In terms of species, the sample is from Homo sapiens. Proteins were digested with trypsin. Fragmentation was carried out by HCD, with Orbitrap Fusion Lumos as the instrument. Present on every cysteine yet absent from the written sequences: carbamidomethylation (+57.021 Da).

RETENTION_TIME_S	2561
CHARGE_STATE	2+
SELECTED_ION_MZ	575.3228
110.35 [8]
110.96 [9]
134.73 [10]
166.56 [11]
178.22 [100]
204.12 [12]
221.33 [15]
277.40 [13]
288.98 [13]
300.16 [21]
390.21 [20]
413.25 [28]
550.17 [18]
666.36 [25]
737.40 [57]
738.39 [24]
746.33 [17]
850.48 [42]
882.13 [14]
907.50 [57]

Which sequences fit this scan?
K[+114.0429]GLAYIQSR
ID confidence: almost certain

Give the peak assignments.
b2 = 300.16, y3 = 390.21, b3 = 413.25, y5 = 666.36, y6 = 737.40, y7 = 850.48, y8 = 907.50

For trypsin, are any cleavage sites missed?
No missed cleavages.

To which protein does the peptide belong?
TBC1 domain family member 23 (TBC1D23, Q9NUY8), residues 627 to 635.

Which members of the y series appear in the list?
y3, y5, y6, y7 and y8.